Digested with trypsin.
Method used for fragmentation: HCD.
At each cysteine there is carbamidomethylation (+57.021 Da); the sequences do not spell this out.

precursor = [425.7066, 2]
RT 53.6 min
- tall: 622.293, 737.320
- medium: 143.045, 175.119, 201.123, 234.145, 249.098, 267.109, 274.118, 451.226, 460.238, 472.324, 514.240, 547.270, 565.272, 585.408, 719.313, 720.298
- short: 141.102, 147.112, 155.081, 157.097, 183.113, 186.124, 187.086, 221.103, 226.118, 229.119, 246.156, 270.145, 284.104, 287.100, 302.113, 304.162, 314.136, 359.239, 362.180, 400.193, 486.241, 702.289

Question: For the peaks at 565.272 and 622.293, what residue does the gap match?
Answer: That is a gap of 57.021, so it matches glycine (G) (residue mass 57.021).

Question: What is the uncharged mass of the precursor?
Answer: Taking the proton mass 1.00728 off the m/z and then multiplying by 2 gives 849.399 Da.

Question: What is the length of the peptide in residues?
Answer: Number of residues: 7.

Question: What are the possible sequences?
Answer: LDGNFER
Confidence: 99%
Could also be: none in contention

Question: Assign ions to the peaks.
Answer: 175.119 is y1; 304.162 is y2; 451.226 is y3; 565.272 is y4; 622.293 is y5; 737.320 is y6; 229.119 is b2; 719.313 is y6-H2O; 720.298 is y6-NH3; 201.123 is a2; 287.100 is int(DGN)

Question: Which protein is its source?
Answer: Pyruvate, phosphate dikinase (AZI85_04020, A0A150WL83, Bdellovibrio bacteriovorus), residues 545 to 551; it is shared, with other genes numbering 1.

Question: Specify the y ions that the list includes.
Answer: y1, y2, y3, y4, y5 and y6.

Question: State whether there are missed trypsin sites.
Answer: No.

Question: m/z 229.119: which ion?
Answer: The peak at m/z 229.119 comes from b2, that is, the first 2 residues (LD), charge 1+.